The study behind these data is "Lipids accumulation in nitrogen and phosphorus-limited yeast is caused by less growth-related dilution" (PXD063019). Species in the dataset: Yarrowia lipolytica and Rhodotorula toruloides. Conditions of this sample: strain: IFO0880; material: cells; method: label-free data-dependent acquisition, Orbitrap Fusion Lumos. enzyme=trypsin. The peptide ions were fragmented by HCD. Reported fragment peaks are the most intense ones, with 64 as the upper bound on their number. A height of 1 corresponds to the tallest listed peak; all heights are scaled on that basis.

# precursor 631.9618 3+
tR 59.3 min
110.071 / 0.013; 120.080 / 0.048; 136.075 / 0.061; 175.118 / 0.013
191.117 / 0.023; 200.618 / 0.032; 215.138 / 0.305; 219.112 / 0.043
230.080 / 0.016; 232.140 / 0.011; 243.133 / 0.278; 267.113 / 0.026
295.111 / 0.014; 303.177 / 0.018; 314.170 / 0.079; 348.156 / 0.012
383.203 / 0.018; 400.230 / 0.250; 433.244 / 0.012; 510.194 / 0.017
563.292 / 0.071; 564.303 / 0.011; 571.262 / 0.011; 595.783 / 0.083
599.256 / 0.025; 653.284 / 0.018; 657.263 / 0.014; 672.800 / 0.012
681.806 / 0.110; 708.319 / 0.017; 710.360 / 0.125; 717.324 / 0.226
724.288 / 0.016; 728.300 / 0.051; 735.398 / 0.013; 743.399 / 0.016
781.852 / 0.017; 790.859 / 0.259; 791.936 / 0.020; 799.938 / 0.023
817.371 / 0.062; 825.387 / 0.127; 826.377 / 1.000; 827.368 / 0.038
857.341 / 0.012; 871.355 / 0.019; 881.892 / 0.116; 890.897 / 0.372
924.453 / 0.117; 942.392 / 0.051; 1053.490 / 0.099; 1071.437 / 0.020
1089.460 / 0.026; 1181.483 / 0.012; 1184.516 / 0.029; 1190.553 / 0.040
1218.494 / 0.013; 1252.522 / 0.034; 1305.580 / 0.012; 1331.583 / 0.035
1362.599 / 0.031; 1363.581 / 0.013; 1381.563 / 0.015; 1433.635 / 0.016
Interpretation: IEAFAGDHEVDFYPAGR (99%)
Modifications: none
Formula: C86H120N22O27
Calculated mass: 1892.8693 Da
Precursor mass error: -3.0 ppm
Bonds covered: 16 of 16
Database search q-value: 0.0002
Residues whose order the peaks leave open: none
Assigned peaks: 826.377 -> y15++ | 890.897 -> y16++ | 215.138 -> a2+ | 243.133 -> b2+ | 790.859 -> y14++ | 400.230 -> y4+ | 717.324 -> y13++ | 825.387 -> y7+ | 710.360 -> y6+ | 924.453 -> y8+ | 881.892 -> y16-H2O++ | 681.806 -> y12++ | 1053.490 -> y9+ | 595.783 -> y10++ | 314.170 -> b3+ | 563.292 -> y5+ | 817.371 -> y15-H2O++ | 136.075 -> Imm-Y | 120.080 -> Imm-F | 219.112 -> int. AF | 1190.553 -> y10+ | 1331.583 -> b12+ | 200.618 -> y4++ | 1362.599 -> y12+ | 1184.516 -> b11+ | 191.117 -> int. AF-CO | 383.203 -> y4-NH3+ | 303.177 -> y3+ | 781.852 -> y14-H2O++ | 708.319 -> y13-H2O++ | 1433.635 -> y13+ | 110.071 -> Imm-H | 175.118 -> y1+ | 348.156 -> int. EAF | 672.800 -> y12-H2O++ | 1305.580 -> y11+ | 232.140 -> y2+